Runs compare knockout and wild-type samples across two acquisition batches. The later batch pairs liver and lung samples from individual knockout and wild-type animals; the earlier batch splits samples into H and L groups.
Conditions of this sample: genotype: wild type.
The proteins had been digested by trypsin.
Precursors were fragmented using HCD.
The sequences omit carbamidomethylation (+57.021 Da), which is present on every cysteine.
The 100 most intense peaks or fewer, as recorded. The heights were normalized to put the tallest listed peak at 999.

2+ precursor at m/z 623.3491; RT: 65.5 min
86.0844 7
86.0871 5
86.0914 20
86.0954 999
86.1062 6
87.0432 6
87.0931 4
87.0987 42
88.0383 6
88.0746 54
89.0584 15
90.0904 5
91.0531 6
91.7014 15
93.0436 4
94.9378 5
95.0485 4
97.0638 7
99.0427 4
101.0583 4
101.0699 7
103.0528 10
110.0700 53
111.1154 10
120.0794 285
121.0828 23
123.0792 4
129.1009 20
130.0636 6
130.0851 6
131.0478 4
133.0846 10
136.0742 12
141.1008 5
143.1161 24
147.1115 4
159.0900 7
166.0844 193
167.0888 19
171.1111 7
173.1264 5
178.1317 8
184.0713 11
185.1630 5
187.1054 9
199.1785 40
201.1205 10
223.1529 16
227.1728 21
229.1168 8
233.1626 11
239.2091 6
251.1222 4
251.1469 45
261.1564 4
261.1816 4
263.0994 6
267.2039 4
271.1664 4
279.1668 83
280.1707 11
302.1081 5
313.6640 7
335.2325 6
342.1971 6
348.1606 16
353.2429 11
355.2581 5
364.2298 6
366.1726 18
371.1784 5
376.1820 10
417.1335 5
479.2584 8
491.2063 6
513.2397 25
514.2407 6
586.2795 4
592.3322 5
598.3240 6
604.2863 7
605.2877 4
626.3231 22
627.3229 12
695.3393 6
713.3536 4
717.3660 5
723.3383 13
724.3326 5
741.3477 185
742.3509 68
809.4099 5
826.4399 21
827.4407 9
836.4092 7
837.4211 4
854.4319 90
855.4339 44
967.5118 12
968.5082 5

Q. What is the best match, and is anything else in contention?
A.
#1 HLDFLDILLF (confidence 99%)

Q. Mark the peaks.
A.
86.0954	imm. L/I
88.0383	imm. D
110.0700	imm. H
120.0794	imm. F
121.0828	imm. F M+1
166.0844	y1
167.0888	y1 M+1
199.1785	int. IL-CO
201.1205	int. LD-CO
223.1529	a2
227.1728	int. IL
229.1168	int. LD
251.1469	b2
261.1564	y2-H2O
263.0994	int. DF
279.1668	y2
280.1707	y2 M+1
313.6640	b5 2+
342.1971	int. LDI
348.1606	b3-H2O
366.1726	b3
371.1784	b6 2+
376.1820	int. LDF
491.2063	int. DFLD
513.2397	b4
514.2407	b4 M+1
598.3240	a5
626.3231	b5
627.3229	b5 M+1
713.3536	a6
723.3383	b6-H2O
741.3477	b6
742.3509	b6 M+1
826.4399	a7
827.4407	a7 M+1
854.4319	b7
855.4339	b7 M+1
967.5118	b8
968.5082	b8 M+1

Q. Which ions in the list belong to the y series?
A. y1 and y2.